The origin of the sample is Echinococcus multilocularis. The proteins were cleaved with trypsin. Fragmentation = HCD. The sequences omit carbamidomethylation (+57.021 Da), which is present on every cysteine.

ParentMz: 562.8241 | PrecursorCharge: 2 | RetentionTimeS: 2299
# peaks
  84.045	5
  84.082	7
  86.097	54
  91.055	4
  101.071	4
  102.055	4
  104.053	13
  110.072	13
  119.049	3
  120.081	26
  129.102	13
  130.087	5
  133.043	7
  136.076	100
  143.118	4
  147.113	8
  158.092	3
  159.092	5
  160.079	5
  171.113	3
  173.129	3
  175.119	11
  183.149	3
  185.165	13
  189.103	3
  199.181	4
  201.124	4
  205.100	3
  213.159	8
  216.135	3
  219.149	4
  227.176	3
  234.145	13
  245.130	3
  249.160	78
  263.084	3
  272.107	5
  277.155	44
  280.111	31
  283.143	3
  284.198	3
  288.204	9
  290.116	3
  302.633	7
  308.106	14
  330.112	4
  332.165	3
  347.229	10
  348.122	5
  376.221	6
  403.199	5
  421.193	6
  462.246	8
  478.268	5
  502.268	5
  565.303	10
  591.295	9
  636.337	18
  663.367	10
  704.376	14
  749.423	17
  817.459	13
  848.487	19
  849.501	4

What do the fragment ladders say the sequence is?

The precursor m/z of 562.8241 at charge 2+ translates to a neutral mass of 1123.634 Da.

y series (read from the C-terminus; start 19.018, water plus a proton):
y1 147.113: +128.095 = K
y2 234.145: +87.032 = S
y3 347.229: +113.084 = L/I
y4 478.268: +131.039 = M
y5 565.303: +87.035 = S
y6 636.337: +71.034 = A
y7 749.423: +113.086 = L/I
y8 848.487: +99.064 = V
The gap from the last y ion to the whole peptide (MH+) is 276.15, which corresponds to a gap that fits L/I + Y (order open)

b ions read from the N-terminal end; the starting point is a proton (1.007):
b2 277.155: +276.148 = a gap that fits L/I + Y (order open)
b3 376.221: +99.066 = V

Result: [276.148]VLASMLSK, incomplete where a mass is shown. L = Leu or Ile.

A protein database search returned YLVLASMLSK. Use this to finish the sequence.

The gap of 276.148 is YL, calculated 276.147.
Whole peptide: calculated 1123.631 Da, measured 1123.634.

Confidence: almost certain, 99%
Peak labels: immonium Y at 136.08; a2 at 249.16; immonium L/I at 86.10; b2 at 277.16; y8 at 848.49; y6 at 636.34; y7 at 749.42; y2 at 234.15; y1-H2O at 129.10; internal-LV-CO at 185.17; immonium M at 104.05; y5 at 565.30; y3 at 347.23; y1 at 147.11; internal-LV at 213.16; immonium K-NH3 at 84.08; b3 at 376.22; internal-LASM at 403.20; y1-NH3 at 130.09; internal-ASM-H2O at 272.11; y4 at 478.27; internal-LS at 201.12; y2-H2O at 216.14; internal-SML at 332.17; internal-ML at 245.13; internal-VLA at 284.20; internal-ASM at 290.12; internal-LS-CO at 173.13